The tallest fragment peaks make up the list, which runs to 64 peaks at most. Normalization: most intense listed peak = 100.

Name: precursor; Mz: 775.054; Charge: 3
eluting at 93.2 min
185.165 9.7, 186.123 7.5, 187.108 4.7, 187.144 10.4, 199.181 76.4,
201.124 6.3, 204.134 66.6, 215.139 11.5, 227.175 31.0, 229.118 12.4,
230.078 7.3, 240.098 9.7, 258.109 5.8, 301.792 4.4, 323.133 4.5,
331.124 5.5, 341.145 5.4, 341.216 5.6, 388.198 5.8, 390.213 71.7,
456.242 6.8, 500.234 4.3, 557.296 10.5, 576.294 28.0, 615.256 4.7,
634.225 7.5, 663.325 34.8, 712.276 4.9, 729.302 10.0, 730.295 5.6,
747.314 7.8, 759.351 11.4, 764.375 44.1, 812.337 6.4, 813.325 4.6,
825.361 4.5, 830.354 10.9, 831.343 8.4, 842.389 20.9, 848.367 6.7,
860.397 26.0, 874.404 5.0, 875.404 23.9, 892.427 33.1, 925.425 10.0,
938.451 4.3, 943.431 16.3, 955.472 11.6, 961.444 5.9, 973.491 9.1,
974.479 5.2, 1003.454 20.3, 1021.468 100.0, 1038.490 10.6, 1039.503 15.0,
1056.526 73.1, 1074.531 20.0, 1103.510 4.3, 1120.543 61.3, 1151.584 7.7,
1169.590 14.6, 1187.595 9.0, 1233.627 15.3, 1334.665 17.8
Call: none found

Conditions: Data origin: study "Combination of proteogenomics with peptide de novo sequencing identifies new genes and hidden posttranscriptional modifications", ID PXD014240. Sample source (organism): Sordaria macrospora. Enzymatic digestion was performed using trypsin.